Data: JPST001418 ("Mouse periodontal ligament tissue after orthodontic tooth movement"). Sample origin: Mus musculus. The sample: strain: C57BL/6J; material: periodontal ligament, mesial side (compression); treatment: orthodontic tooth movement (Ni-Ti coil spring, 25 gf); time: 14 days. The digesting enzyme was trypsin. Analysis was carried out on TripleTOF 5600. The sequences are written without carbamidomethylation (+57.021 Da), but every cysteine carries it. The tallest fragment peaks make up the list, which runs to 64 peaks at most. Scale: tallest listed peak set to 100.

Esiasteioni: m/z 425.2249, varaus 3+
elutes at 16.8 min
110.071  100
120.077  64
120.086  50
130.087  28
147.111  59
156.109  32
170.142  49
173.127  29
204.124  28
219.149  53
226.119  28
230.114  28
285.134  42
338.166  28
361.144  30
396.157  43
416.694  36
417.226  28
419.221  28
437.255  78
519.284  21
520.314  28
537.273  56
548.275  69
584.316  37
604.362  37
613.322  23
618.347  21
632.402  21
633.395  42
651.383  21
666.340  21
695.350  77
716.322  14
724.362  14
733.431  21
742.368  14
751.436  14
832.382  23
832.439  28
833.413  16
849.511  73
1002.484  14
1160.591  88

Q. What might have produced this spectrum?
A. {"LSAAVHFENTGK": "very strong, 99%"}

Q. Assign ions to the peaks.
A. [(147.11, "y1"), (419.22, "y4"), (548.28, "y5"), (832.38, "y7"), (416.69, "y7²⁺"), (1002.48, "y9"), (537.27, "y10²⁺"), (1160.59, "y11"), (130.09, "y1-NH3"), (173.13, "a2"), (110.07, "imm(H)"), (120.08, "imm(F)")]

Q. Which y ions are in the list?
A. y1, y4, y5, y7, y9, y10 and y11.

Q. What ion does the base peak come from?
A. Ion: imm(H). m/z: 110.071. Corresponds to the immonium ion of histidine.

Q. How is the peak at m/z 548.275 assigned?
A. Ion y5 is the peak at m/z 548.275: the last 5 residues (ENTGK), charge 1+.